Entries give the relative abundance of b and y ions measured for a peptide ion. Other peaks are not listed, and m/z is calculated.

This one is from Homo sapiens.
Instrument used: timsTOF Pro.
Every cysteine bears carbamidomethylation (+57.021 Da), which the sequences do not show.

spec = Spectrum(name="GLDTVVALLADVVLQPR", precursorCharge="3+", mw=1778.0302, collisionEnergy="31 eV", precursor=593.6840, data=[(272.172, 65, "y2"), (400.230, 72, "y3"), (486.256, 49, "b5"), (513.314, 100, "y4"), (612.383, 42, "y5"), (711.451, 49, "y6"), (826.478, 90, "y7"), (897.515, 75, "y8"), (1123.683, 29, "y10")])

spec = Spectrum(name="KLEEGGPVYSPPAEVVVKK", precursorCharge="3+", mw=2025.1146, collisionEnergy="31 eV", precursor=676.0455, data=[(356.187, 19, "b7 2+"), (371.229, 45, "b3"), (405.721, 53, "b8 2+"), (435.276, 57, "y8 2+"), (473.345, 18, "y4"), (483.803, 100, "y9 2+"), (487.253, 33, "b9 2+"), (527.319, 39, "y10 2+"), (530.769, 84, "b10 2+"), (614.314, 46, "b6"), (701.456, 8, "y6"), (711.367, 32, "b7"), (763.932, 42, "y15 2+"), (772.493, 70, "y7"), (810.436, 75, "b8"), (869.545, 60, "y8"), (949.517, 18, "y18 2+"), (966.598, 66, "y9"), (973.499, 53, "b9"), (1053.630, 47, "y10"), (1060.531, 53, "b10"), (1216.694, 7, "y11")])

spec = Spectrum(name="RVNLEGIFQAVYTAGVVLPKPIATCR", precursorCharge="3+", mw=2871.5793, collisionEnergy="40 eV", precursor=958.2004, data=[(370.220, 58, "b3"), (528.305, 54, "y9 2+"), (564.812, 33, "b10 2+"), (614.346, 82, "b11 2+"), (627.374, 72, "y11 2+"), (669.368, 35, "b6"), (695.878, 84, "b12 2+"), (717.371, 67, "y6"), (746.401, 25, "b13 2+"), (782.452, 42, "b7"), (810.431, 56, "b15 2+"), (845.466, 100, "y7"), (859.965, 23, "b16 2+"), (942.519, 67, "y8"), (1055.603, 86, "y9"), (1057.579, 86, "b9"), (1128.616, 33, "b10"), (1131.127, 67, "y21 2+"), (1154.671, 33, "y10"), (1227.684, 88, "b11"), (1253.740, 81, "y11"), (1310.761, 58, "y12"), (1619.854, 42, "b15")])

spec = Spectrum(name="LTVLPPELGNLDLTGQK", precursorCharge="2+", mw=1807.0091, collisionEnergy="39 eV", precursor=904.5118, data=[(314.207, 72, "b3"), (332.193, 36, "y3"), (427.292, 60, "b4"), (433.241, 60, "y4"), (524.344, 45, "b5"), (546.325, 77, "y5"), (661.352, 58, "y6"), (750.440, 11, "b7"), (863.524, 34, "b8"), (888.479, 24, "y8"), (945.500, 12, "y9"), (1058.584, 42, "y10"), (1187.627, 22, "y11"), (1284.679, 67, "y12"), (1381.732, 100, "y13"), (1494.816, 28, "y14")])

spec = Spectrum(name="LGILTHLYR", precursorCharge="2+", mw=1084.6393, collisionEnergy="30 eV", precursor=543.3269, data=[(284.197, 26, "b3"), (338.182, 22, "y2"), (451.266, 61, "y3"), (588.325, 100, "y4"), (635.388, 8, "b6"), (689.373, 67, "y5"), (748.472, 20, "b7"), (802.457, 60, "y6"), (915.541, 15, "y7"), (972.562, 29, "y8")])

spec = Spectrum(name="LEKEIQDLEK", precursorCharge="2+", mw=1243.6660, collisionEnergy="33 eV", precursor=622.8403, data=[(243.134, 29, "b2"), (276.155, 48, "y2"), (371.229, 51, "b3"), (389.239, 27, "y3"), (500.271, 73, "b4"), (504.266, 57, "y4"), (613.356, 49, "b5"), (632.325, 100, "y5"), (745.409, 53, "y6"), (856.441, 12, "b7"), (874.452, 51, "y7"), (969.525, 69, "b8"), (1002.547, 12, "y8"), (1098.568, 56, "b9"), (1131.589, 23, "y9")])

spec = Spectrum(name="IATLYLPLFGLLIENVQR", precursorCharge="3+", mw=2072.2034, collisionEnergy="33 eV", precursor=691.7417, data=[(286.176, 90, "b3"), (516.289, 72, "y4"), (562.324, 43, "b5"), (645.331, 100, "y5"), (675.408, 30, "b6"), (699.909, 49, "y12 2+"), (758.416, 74, "y6"), (871.500, 64, "y7"), (984.584, 67, "y8"), (1032.613, 38, "b9"), (1041.605, 69, "y9"), (1089.634, 79, "b10")])